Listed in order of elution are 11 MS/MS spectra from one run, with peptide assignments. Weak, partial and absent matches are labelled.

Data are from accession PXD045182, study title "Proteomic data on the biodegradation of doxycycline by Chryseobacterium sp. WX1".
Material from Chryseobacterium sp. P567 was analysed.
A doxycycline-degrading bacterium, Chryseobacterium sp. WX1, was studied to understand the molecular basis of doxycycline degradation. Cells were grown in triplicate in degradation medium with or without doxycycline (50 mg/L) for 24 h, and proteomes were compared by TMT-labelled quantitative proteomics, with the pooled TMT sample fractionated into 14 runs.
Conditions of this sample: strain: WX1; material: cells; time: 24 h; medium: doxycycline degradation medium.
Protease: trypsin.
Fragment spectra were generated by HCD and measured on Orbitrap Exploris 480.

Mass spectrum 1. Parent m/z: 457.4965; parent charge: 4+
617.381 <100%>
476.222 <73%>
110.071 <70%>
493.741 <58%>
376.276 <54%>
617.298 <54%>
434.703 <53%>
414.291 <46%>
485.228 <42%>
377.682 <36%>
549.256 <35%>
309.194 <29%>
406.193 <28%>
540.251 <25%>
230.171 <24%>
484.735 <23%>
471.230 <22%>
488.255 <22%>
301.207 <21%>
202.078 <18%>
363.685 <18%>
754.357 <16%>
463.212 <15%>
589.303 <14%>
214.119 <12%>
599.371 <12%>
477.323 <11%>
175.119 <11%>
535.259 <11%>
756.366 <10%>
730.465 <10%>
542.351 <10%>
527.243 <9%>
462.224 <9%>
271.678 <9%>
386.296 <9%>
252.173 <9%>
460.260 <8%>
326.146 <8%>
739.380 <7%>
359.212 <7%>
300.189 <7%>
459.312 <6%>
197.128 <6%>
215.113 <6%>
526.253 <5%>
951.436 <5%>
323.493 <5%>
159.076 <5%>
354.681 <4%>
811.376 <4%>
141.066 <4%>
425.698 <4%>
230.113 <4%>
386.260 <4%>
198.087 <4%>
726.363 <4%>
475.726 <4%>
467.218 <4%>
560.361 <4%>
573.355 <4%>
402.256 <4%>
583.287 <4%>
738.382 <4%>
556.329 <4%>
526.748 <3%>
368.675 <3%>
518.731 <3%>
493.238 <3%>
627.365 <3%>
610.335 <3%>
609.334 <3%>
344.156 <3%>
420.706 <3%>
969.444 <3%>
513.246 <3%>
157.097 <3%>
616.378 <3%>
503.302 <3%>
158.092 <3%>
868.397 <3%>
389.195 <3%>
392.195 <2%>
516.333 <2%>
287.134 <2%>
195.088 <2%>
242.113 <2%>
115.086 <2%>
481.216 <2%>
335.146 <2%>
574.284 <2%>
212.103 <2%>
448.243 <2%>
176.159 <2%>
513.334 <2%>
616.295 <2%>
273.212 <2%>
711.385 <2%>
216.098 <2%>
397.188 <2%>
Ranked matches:
* [TMT6plex]-EEEHGGTQIGT[Dehydrated]TK[TMT6plex] - 80%
* [TMT6plex]-EEEHGGTQIGTT[Dehydrated]K[TMT6plex] - 10%
Positional isomers that this scan does not fully resolve.
Identified fragments, assuming the first: 617.381 [y4]; 476.222 [b7-H2O^2+]; 110.071 [immonium H]; 376.276 [y1]; 617.298 [b3]; 434.703 [b6^2+]; 485.228 [b7^2+]; 377.682 [b4^2+]; 549.256 [b8^2+]; 309.194 [y4^2+]; 406.193 [b5^2+]; 540.251 [b8-H2O^2+]; 230.171 [intact tag]; 488.255 [b2]; 754.357 [b4]; 589.303 [a3]; 599.371 [y4-H2O]; 477.323 [y2]; 730.465 [y5]; 542.351 [y3-H2O]; 271.678 [y3-H2O^2+]; 460.260 [a2]; 359.212 [b1]; 300.189 [y4-H2O^2+]; 459.312 [y2-H2O]; 951.436 [b7-H2O]; 159.076 [int. GT]; 811.376 [b5]; 141.066 [int. GT[Dehydrated]]; 425.698 [b6-H2O^2+]; 230.113 [int. TQ]; 198.087 [int. GGT-H2O]; 726.363 [a4]; 560.361 [y3]; 368.675 [b4-H2O^2+]; 344.156 [int. GGTQ]; 969.444 [b7]; 868.397 [b6]; 287.134 [int. GTQ]; 195.088 [int. HG]; 242.113 [int. GT[Dehydrated]T]; 212.103 [int. TQ-H2O]; 216.098 [int. GGT]; 397.188 [b5-H2O^2+]

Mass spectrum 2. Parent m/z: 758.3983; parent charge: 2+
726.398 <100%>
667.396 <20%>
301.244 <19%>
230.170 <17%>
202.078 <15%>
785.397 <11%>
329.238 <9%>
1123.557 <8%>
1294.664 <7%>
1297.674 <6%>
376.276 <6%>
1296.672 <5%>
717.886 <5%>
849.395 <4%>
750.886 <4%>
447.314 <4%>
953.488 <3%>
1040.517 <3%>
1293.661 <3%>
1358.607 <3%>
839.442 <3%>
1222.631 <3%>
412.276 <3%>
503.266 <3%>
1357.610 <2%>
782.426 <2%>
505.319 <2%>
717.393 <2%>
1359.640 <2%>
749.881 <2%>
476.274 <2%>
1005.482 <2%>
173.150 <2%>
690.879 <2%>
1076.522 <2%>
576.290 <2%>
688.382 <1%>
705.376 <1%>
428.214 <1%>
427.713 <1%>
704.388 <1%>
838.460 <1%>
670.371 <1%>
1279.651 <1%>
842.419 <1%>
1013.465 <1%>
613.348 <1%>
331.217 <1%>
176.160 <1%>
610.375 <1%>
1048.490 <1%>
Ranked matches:
* [TMT6plex]-VM[Oxidation]SNGN[Deamidated]GYAK[TMT6plex] - 98%
Modified residues: a TMT 6/10/11-plex tag on the N-terminus, oxidation on M2, deamidation on N6 and a TMT 6/10/11-plex tag on K10
Identified fragments: 726.398 [parent-CH4SO^2+]; 667.396 [y4]; 301.244 [a1]; 230.170 [intact tag]; 785.397 [b6-CH4SO]; 329.238 [b1]; 1123.557 [y9-CH4SO]; 376.276 [y1]; 849.395 [b6]; 447.314 [y2]; 953.488 [y7]; 1040.517 [y8]; 839.442 [y6]; 412.276 [b2-CH4SO]; 782.426 [y5]; 749.881 [parent-NH3^2+]; 476.274 [b2]; 1005.482 [b8-CH4SO]; 1076.522 [b9-CH4SO]; 670.371 [b5-CH4SO]; 842.419 [b7-CH4SO]; 613.348 [b4-CH4SO]; 610.375 [y3]

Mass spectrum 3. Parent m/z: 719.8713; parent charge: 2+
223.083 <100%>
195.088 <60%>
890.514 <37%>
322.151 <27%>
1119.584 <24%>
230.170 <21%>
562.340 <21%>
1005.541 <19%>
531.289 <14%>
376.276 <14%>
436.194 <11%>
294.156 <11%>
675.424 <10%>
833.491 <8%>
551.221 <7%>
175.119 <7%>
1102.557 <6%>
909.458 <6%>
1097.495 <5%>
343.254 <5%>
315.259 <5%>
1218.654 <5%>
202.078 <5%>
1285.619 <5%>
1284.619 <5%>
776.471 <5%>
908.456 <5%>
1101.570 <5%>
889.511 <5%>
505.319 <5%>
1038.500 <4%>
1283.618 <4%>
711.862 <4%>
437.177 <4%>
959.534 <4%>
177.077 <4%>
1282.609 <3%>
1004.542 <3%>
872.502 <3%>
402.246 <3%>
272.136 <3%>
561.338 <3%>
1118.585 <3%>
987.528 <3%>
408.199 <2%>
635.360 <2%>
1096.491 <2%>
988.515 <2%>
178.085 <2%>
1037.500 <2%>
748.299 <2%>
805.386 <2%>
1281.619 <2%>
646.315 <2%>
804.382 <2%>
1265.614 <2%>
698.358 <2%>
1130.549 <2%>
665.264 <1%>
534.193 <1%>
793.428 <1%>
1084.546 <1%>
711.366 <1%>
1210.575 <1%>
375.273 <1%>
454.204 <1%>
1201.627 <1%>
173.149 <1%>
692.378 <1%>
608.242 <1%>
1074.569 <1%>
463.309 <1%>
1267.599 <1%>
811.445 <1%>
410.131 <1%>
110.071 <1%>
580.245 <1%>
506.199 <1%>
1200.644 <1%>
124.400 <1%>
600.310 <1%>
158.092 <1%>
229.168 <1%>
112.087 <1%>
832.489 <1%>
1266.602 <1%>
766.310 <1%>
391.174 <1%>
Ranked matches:
* [TMT6plex]-IYEGTN[Deamidated]EINR - 85%
Modified residues: a TMT 6/10/11-plex tag on the N-terminus and deamidation on N6
Identified fragments: 230.170 [intact tag]; 531.289 [y4]; 175.119 [y1]; 343.254 [b1]; 315.259 [a1]; 908.456 [b6]; 402.246 [y3]; 272.136 [y2-NH3]; 635.360 [b3]; 1096.491 [y9]; 1037.500 [b7]; 646.315 [y5]; 804.382 [y7]; 793.428 [b5]; 711.366 [parent-NH3^2+]; 692.378 [b4]; 158.092 [y1-NH3]; 112.087 [immonium R-NH3]

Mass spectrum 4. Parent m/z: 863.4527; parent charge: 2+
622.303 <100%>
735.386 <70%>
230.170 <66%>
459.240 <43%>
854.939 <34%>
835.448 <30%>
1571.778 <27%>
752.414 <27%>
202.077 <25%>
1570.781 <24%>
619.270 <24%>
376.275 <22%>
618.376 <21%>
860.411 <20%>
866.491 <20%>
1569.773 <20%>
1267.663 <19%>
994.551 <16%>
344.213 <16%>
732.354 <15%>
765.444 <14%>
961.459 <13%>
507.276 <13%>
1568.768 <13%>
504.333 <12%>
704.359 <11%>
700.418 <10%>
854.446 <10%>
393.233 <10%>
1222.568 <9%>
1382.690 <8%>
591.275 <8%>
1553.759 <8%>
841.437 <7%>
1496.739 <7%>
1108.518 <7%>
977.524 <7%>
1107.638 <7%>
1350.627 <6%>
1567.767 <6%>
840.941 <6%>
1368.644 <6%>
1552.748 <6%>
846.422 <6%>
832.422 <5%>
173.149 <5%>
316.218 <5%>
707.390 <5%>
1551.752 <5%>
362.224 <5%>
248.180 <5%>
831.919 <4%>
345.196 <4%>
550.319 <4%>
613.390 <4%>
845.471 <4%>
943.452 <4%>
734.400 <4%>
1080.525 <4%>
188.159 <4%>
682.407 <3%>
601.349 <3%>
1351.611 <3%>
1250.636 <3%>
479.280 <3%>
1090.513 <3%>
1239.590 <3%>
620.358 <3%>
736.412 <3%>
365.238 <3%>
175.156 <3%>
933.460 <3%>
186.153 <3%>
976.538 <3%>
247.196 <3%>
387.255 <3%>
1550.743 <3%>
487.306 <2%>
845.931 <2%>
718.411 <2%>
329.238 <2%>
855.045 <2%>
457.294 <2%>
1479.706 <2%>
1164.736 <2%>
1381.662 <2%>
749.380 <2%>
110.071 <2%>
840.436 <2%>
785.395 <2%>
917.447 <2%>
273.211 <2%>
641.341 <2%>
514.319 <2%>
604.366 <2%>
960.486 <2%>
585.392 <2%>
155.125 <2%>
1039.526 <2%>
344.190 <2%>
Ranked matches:
* [TMT6plex]-NN[Deamidated]C[Carbamidomethyl]IQTFNQK[TMT6plex] - 98%
Modified residues: a TMT 6/10/11-plex tag on the N-terminus, deamidation on N2, carbamidomethylation on C3 and a TMT 6/10/11-plex tag on K10
From protein: Uncharacterized protein (EU348_03080, A0A411DII8)
Location: 47-56
Identified fragments: 230.170 [intact tag]; 459.240 [b2]; 854.939 [parent-NH3^2+]; 619.270 [b3]; 376.275 [y1]; 618.376 [y3]; 860.411 [b5]; 866.491 [y5]; 1267.663 [y8]; 994.551 [y6]; 344.213 [b1]; 732.354 [b4]; 765.444 [y4]; 961.459 [b6]; 504.333 [y2]; 704.359 [a4]; 854.446 [parent-H2O^2+]; 1222.568 [b8]; 1382.690 [y9]; 591.275 [a3]; 1108.518 [b7]; 977.524 [y6-NH3]; 1107.638 [y7]; 1350.627 [b9]; 832.422 [a5]; 316.218 [a1]; 943.452 [b6-H2O]; 1080.525 [a7]; 601.349 [y3-NH3]; 1250.636 [y8-NH3]; 1090.513 [b7-H2O]; 933.460 [a6]; 976.538 [y6-H2O]; 487.306 [y2-NH3]

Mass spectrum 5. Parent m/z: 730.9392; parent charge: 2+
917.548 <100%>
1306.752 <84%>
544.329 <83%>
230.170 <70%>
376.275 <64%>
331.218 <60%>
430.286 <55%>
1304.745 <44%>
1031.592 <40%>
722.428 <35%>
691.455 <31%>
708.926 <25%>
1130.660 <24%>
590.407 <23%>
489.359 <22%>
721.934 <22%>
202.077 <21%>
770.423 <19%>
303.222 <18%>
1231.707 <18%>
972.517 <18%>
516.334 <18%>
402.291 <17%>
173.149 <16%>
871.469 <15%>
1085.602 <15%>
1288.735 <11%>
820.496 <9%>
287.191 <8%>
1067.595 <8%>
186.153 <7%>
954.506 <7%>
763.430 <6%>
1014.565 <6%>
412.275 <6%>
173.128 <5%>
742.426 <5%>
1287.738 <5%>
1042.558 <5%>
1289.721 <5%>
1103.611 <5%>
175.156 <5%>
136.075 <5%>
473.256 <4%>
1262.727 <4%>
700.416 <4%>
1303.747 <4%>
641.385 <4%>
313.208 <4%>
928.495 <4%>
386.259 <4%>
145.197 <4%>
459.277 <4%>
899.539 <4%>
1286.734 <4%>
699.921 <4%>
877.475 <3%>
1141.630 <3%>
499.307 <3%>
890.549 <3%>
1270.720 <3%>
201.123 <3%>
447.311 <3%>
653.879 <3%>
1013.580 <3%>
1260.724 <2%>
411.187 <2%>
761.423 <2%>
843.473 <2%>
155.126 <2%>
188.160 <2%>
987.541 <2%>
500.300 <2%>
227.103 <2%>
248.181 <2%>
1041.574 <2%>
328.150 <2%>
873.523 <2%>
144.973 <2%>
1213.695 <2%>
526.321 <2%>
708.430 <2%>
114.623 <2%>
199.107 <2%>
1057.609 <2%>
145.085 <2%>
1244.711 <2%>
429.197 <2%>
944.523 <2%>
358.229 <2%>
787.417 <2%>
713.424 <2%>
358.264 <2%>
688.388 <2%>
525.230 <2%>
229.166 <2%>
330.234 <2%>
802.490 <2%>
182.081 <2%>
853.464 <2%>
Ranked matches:
* [TMT6plex]-TVNPETTIK[TMT6plex] - 99%
Modified residues: a TMT 6/10/11-plex tag on the N-terminus and a TMT 6/10/11-plex tag on K9
From protein: CBS domain-containing protein (EU348_01205, A0A411DHM5)
Location: 95-103
Identified fragments: 917.548 [y6]; 544.329 [b3]; 230.170 [intact tag]; 376.275 [y1]; 331.218 [b1]; 430.286 [b2]; 1031.592 [y7]; 722.428 [parent-NH3^2+]; 691.455 [y4]; 1130.660 [y8]; 590.407 [y3]; 489.359 [y2]; 721.934 [parent-H2O^2+]; 770.423 [b5]; 303.222 [a1]; 972.517 [b7]; 516.334 [a3]; 402.291 [a2]; 871.469 [b6]; 1085.602 [b8]; 820.496 [y5]; 1067.595 [b8-H2O]; 954.506 [b7-H2O]; 1014.565 [y7-NH3]; 412.275 [b2-H2O]; 742.426 [a5]; 641.385 [b4]; 459.277 [y6^2+]; 899.539 [y6-H2O]; 1013.580 [y7-H2O]; 843.473 [a6]; 227.103 [int. PE]; 328.150 [int. PET]; 526.321 [b3-H2O]; 199.107 [int. PE-CO]; 1057.609 [a8]; 429.197 [int. PETT]; 944.523 [a7]; 358.264 [y1-H2O]; 802.490 [y5-H2O]; 853.464 [b6-H2O]

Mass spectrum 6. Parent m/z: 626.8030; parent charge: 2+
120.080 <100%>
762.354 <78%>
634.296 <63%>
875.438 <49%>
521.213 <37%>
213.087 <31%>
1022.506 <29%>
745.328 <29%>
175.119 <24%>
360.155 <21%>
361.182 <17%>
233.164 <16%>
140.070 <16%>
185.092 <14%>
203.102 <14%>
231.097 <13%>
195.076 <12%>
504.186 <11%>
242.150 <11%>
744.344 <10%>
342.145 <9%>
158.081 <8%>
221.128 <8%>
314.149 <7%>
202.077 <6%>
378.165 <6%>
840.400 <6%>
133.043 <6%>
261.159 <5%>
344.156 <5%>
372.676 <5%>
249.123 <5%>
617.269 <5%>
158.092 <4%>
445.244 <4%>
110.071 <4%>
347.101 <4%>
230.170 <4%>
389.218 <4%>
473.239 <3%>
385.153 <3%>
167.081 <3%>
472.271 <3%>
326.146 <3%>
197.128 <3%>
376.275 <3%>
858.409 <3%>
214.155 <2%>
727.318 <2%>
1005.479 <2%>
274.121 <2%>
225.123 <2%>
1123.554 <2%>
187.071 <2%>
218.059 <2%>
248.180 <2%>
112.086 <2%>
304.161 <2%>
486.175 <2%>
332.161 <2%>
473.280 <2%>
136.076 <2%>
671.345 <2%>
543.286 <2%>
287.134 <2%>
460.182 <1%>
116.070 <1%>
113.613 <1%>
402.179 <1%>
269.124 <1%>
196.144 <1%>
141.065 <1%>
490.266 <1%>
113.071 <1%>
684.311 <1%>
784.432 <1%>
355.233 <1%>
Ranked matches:
* ETFLQLC[Carbamidomethyl]GER - 99%
Modified residues: carbamidomethylation on C7
Identified fragments: 120.080 [immonium F]; 762.354 [y6]; 634.296 [y5]; 875.438 [y7]; 521.213 [y4]; 213.087 [b2-H2O]; 1022.506 [y8]; 745.328 [y6-NH3]; 175.119 [y1]; 360.155 [b3-H2O]; 361.182 [y3]; 233.164 [int. FL-CO]; 203.102 [a2]; 231.097 [b2]; 504.186 [y4-NH3]; 242.150 [int. LQ]; 744.344 [y6-H2O]; 221.128 [int. TF-CO]; 378.165 [b3]; 133.043 [immonium C(cam)]; 261.159 [int. FL]; 344.156 [y3-NH3]; 372.676 [y6-H2O^2+]; 249.123 [int. TF]; 617.269 [y5-NH3]; 158.092 [y1-NH3]; 347.101 [int. C[Carbamidomethyl]GE]; 389.218 [int. FLQ]; 473.239 [b4-H2O]; 858.409 [y7-NH3]; 214.155 [int. LQ-CO]; 1005.479 [y8-NH3]; 274.121 [int. LC[Carbamidomethyl]]; 1123.554 [y9]; 187.071 [int. GE]; 218.059 [int. C[Carbamidomethyl]G]; 112.086 [immonium R-NH3]; 304.161 [y2]; 287.134 [y2-NH3]; 460.182 [int. LC[Carbamidomethyl]GE]; 402.179 [int. QLC[Carbamidomethyl]]; 490.266 [int. TFLQ]; 355.233 [int. LQL]

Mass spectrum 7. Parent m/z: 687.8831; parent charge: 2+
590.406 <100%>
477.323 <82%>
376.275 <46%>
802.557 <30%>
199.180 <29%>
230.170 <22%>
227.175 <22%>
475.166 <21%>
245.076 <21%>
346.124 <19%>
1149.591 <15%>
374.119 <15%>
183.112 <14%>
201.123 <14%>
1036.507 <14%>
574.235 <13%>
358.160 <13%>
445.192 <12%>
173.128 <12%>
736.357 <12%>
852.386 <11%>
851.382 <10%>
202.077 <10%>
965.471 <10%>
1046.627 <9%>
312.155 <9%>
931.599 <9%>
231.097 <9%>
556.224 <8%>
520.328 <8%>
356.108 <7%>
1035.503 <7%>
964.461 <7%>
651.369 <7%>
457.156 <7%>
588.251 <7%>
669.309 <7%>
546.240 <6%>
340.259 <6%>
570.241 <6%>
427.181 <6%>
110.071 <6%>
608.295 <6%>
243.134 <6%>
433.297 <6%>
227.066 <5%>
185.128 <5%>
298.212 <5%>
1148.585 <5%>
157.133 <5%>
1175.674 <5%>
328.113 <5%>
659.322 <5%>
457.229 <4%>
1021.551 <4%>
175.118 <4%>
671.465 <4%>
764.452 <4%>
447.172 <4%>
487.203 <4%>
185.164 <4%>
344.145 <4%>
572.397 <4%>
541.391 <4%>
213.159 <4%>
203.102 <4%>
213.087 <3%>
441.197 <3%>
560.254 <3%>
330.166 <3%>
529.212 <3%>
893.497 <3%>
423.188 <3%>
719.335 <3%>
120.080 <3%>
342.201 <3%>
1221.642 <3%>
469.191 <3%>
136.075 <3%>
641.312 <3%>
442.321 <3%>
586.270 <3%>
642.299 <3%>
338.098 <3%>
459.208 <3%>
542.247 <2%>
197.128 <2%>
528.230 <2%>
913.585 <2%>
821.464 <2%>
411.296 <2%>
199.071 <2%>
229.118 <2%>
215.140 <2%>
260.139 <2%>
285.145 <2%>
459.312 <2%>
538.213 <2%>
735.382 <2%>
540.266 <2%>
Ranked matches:
* LILALDQGTTSSR - 90%
Modified residues: none
Identified fragments: 199.180 [a2]; 227.175 [b2]; 736.357 [y7]; 852.386 [y8 M+1]; 851.382 [y8]; 1035.503 [y10]; 964.461 [y9]; 340.259 [b3]; 608.295 [y6]; 1148.585 [y11]; 175.118 [y1]; 719.335 [y7-NH3]; 411.296 [b4]

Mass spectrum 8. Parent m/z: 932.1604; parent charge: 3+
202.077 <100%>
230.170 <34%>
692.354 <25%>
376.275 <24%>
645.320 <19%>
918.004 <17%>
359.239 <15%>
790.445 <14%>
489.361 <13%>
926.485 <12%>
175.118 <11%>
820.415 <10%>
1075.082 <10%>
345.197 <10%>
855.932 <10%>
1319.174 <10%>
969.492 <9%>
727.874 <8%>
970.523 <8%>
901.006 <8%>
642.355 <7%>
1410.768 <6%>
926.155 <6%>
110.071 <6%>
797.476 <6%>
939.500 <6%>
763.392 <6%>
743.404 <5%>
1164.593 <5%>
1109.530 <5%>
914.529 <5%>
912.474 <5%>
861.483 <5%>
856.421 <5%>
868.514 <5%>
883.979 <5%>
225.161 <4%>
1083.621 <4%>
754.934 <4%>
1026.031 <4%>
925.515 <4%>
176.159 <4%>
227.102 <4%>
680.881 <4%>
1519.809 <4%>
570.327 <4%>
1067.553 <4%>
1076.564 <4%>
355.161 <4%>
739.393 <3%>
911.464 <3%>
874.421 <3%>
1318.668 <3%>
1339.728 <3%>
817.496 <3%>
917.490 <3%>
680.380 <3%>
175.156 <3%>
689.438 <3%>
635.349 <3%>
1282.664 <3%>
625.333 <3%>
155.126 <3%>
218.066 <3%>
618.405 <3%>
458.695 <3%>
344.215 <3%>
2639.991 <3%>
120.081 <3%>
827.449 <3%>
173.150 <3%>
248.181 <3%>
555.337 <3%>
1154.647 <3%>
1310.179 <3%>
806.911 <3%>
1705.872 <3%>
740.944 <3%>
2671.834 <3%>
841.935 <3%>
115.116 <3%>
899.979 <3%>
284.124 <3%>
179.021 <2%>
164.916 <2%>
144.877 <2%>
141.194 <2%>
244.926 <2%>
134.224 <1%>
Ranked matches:
* [TMT6plex]-NWDHK[TMT6plex]EDAANALNLTPADALR selected as M+1 - 99%
Modified residues: a TMT 6/10/11-plex tag on the N-terminus and a TMT 6/10/11-plex tag on K5
From protein: Acetyl-coenzyme A carboxylase carboxyl transferase subunit alpha (accA, A0A411DHZ3)
Location: 237-257
Identified fragments: 230.170 [intact tag]; 692.354 [b7^2+]; 645.320 [b3]; 359.239 [y3]; 926.485 [parent-NH3^3+ M+1]; 175.118 [y1]; 820.415 [b10^2+]; 1075.082 [y18^2+]; 855.932 [b11^2+]; 969.492 [b13^2+]; 727.874 [b8^2+]; 970.523 [y9]; 642.355 [y6]; 1410.768 [y14]; 926.155 [parent-NH3^3+]; 110.071 [immonium H]; 763.392 [b9^2+]; 743.404 [y7]; 912.474 [b12^2+]; 1083.621 [y10]; 1026.031 [b14^2+]; 570.327 [b5^2+]; 1067.553 [b15-H2O^2+]; 1076.564 [b15^2+]; 355.161 [int. PADA]; 739.393 [int. DHK[TMT6plex]E]; 1339.728 [y13]; 625.333 [y6-NH3]; 344.215 [b1]; 1154.647 [y11]; 1310.179 [b20^2+]; 284.124 [int. PAD]

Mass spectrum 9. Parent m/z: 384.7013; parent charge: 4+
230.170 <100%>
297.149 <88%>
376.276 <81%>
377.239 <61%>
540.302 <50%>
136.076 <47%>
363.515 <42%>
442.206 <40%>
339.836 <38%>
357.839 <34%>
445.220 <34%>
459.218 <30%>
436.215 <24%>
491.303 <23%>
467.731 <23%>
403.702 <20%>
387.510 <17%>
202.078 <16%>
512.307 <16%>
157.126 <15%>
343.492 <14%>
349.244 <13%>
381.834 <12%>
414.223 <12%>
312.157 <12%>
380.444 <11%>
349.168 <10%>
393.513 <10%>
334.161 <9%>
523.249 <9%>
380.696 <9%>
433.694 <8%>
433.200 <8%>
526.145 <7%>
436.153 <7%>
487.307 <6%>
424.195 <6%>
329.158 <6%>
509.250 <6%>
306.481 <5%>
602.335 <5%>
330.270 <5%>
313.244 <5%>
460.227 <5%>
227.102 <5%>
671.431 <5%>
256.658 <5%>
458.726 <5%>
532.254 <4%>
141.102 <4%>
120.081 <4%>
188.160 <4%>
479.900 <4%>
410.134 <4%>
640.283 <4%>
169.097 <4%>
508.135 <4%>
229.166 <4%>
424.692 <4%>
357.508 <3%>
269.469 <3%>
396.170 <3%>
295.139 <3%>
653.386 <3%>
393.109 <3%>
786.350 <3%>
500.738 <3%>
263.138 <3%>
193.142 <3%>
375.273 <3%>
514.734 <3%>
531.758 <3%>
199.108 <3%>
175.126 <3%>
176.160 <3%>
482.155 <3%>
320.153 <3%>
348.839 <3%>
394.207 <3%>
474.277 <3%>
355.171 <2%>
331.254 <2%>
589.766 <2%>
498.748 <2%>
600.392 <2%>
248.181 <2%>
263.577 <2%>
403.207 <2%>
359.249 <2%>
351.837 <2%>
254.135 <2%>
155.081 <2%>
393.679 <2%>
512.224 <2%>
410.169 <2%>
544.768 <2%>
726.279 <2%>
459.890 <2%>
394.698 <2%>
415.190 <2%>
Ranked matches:
* [TMT6plex]-FYLPEQDK[TMT6plex], carrying a calcium ion in place of two protons (+37.947 Da) at an undetermined site - 90%
From protein: Large ribosomal subunit protein bL28 (rpmB, A0A1Z3W4J5)
Location: 38-45
Identified fragments: 230.170 [intact tag]; 376.276 [y1]; 377.239 [b1]; 540.302 [b2]; 136.076 [immonium Y]; 442.206 [y5^2+]; 491.303 [y2]; 512.307 [a2]; 349.244 [a1]; 380.444 [parent-NH3^4+]; 380.696 [parent-NH3^4+ M+1]; 433.694 [y5-NH3^2+]; 433.200 [y5-H2O^2+]; 602.335 [y3-NH3]; 120.081 [immonium F]; 508.135 [int. PE[Cation:Ca]QD]; 653.386 [b3]; 393.109 [int. PE[Cation:Ca]Q]; 786.350 [y4]; 474.277 [y2-NH3]; 498.748 [y6^2+]; 359.249 [y1-NH3]; 393.679 [y4^2+]

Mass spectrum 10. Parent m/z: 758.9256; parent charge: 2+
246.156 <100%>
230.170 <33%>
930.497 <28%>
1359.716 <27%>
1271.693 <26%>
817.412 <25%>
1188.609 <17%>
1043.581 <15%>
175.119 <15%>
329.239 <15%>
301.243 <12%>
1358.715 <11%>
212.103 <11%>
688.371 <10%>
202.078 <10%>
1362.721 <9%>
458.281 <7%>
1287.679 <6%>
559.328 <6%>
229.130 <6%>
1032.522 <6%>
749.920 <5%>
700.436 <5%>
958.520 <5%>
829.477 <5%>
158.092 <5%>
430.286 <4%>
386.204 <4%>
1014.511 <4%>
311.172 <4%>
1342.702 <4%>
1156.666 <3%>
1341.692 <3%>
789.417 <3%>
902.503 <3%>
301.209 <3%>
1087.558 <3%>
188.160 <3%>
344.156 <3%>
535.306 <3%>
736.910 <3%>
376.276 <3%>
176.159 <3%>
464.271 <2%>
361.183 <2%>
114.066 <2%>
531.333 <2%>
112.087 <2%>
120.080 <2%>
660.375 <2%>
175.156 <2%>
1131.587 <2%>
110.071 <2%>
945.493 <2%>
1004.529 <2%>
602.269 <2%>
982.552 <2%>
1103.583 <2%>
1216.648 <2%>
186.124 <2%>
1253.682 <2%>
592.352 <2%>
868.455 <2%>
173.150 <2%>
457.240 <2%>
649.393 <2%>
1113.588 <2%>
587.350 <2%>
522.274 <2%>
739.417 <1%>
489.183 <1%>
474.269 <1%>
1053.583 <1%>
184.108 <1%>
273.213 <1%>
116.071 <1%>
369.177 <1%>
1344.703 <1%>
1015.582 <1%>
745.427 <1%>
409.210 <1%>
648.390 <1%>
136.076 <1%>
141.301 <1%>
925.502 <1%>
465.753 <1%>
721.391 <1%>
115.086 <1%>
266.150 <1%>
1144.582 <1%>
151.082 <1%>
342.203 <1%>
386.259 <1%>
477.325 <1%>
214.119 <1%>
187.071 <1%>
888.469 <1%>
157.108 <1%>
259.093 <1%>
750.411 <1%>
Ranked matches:
* [TMT6plex]-AYALFESEK[TMT6plex] selected as M+1 - 70%
Identified fragments: 230.170 [intact tag]; 749.920 [parent-NH3^2+]; 301.209 [b1]; 535.306 [b3]; 376.276 [y1]; 464.271 [b2]; 120.080 [immonium F]; 592.352 [y3]; 868.455 [y5]; 649.393 [b4 M+1]; 273.213 [a1]; 648.390 [b4]; 136.076 [immonium Y]; 721.391 [y4]

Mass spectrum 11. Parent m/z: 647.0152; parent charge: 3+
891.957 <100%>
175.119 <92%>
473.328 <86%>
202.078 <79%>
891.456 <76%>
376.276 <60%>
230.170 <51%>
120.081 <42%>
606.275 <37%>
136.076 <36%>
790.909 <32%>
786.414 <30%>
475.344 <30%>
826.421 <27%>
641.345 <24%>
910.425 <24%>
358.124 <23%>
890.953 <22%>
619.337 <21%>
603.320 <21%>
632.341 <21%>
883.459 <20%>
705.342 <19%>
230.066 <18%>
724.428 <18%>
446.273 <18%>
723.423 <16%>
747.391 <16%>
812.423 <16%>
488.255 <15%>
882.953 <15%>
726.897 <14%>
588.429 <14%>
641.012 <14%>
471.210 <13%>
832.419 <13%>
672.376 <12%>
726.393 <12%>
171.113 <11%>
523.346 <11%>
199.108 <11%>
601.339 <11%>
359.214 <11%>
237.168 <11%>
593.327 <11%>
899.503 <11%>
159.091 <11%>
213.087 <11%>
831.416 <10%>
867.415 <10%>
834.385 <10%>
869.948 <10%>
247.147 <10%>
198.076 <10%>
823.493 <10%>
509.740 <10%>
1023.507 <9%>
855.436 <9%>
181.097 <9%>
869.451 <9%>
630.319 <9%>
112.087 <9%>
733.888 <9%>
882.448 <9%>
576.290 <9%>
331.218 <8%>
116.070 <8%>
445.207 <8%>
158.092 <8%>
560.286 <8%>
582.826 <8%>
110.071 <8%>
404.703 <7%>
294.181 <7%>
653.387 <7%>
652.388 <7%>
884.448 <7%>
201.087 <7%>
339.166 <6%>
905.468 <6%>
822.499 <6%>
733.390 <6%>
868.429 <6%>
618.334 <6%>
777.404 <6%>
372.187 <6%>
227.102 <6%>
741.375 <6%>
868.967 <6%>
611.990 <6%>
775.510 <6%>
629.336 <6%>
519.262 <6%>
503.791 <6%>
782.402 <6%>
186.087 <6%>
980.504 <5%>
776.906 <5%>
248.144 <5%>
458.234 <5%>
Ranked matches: no peptide assigned